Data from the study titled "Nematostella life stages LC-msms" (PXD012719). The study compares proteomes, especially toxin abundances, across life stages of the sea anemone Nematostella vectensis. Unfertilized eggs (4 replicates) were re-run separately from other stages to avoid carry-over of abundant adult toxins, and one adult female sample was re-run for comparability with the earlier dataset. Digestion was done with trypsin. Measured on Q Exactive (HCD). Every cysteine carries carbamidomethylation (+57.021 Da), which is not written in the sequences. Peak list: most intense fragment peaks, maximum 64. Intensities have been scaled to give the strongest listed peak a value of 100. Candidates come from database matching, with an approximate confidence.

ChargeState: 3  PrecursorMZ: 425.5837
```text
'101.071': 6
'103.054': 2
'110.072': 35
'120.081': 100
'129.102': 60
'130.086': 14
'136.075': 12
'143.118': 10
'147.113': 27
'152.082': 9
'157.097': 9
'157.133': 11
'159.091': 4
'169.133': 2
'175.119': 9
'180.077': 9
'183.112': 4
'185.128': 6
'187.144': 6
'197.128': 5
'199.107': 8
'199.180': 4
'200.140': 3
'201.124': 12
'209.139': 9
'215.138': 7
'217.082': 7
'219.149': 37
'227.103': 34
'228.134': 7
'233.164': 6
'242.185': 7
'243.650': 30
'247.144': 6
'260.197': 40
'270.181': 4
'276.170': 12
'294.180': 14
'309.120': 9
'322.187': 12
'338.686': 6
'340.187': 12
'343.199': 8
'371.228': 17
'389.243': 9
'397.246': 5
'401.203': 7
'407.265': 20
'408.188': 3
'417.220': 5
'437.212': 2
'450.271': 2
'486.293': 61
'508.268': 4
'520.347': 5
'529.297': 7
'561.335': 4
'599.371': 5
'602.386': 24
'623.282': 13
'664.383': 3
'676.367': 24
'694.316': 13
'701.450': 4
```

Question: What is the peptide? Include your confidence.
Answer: {"FKLTADLPELK": "confident"}

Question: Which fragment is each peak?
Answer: imm. F at 120.081 | y1-H2O at 129.102 | y1-NH3 at 130.086 | y1 at 147.113 | internal LT-CO at 187.144 | internal LT-H2O at 197.128 | internal PE-CO at 199.107 | internal LT at 215.138 | internal PE at 227.103 | y2-H2O at 242.185 | y4^2+ at 243.650 | y2 at 260.197 | b2 at 276.170 | b6^2+ at 338.686 | internal LPE at 340.187 | y3-H2O at 371.228 | y3 at 389.243 | internal LTAD at 401.203 | y4 at 486.293 | b5 at 561.335 | y5 at 599.371 | b6 at 676.367

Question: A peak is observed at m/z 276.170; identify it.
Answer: m/z 276.170 = b2; the first 2 residues (FK), charge 1+.

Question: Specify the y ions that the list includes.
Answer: y1, y2, y3, y4 and y5.